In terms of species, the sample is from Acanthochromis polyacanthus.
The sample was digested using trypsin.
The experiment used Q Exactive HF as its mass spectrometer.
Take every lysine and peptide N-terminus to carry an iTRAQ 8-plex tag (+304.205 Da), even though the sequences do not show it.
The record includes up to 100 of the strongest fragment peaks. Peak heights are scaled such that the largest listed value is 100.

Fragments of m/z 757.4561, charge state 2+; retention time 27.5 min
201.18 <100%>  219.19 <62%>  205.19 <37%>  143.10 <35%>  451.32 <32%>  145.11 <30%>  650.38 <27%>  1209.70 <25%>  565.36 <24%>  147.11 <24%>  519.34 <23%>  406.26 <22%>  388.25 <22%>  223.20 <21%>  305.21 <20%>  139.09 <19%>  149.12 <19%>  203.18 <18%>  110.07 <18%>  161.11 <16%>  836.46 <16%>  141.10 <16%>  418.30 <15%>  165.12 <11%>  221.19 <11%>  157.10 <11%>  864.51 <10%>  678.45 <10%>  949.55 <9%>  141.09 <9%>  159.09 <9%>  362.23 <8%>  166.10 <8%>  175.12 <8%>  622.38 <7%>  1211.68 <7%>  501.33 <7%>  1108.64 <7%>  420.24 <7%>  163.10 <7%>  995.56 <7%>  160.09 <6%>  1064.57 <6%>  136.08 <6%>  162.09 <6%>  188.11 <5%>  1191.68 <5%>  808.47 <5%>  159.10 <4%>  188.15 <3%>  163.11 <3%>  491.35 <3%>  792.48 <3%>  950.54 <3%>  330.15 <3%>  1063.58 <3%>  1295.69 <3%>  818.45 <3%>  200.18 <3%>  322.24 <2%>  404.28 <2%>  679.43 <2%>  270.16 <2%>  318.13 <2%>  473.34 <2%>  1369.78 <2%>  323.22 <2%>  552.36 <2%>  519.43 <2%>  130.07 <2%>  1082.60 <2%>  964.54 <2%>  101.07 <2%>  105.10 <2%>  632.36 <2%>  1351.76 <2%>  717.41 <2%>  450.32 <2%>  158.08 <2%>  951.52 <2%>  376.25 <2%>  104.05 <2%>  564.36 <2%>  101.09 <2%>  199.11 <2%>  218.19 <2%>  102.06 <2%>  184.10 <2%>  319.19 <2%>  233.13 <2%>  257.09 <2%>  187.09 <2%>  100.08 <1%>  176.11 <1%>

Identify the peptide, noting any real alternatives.
1. TLMWINK - 0.99

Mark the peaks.
104.05 imm. M
159.09 imm. W
305.21 cleaved tag
406.26 b1
451.32 y1
491.35 a2
501.33 b2-H2O
519.34 b2
565.36 y2
622.38 a3
650.38 b3
678.45 y3
808.47 a4
818.45 b4-H2O
836.46 b4
949.55 b5
995.56 y5
1063.58 b6
1108.64 y6

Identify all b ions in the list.
b1, b2, b3, b4, b5 and b6.

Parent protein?
Cannabinoid receptor interacting protein 1a (A0A3Q1GV93), residues 152 to 158.